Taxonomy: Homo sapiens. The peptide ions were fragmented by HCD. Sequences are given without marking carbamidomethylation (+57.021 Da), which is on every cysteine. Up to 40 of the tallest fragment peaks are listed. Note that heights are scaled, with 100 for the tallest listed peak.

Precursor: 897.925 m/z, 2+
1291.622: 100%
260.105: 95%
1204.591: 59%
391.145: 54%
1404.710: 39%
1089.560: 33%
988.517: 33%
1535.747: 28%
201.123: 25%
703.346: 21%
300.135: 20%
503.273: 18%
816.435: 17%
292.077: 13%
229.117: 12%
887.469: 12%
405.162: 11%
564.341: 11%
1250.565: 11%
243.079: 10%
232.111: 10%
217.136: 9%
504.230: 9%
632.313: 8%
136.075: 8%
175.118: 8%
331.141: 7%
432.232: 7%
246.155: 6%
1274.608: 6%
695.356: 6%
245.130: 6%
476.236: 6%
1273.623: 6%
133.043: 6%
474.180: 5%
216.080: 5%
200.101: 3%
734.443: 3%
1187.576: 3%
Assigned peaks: y1 +R (175.118), y2 +A (246.155), y3 +W (432.232), y4 +A (503.273), y5 +E (632.313), y6 +A (703.346), y7 +I (816.435), y8 +A (887.469), y9 +T (988.517), y10 +T (1089.560), y11 +N[+0.9840] (1204.591), y12 +S (1291.622), y13 +L (1404.710), y14 +M (1535.747), b2 +VC (260.105), b3 +M (391.145), b4 +L (504.230), y12-18 (1273.623), a2 (232.111), a4 (476.236), internal LS (201.123), internal ML-28 (217.136), internal ML (245.130), internal CM (292.077), internal CML (405.162), imm. C(cam) (133.043)
Peptide candidates:
1) VCMLSN[+0.9840]TTAIAEAWAR (99%)
Mods: deamidation on N6 | Elemental formula: C76H123N21O25S2 | Order not fixed by the main ion series: V1-C2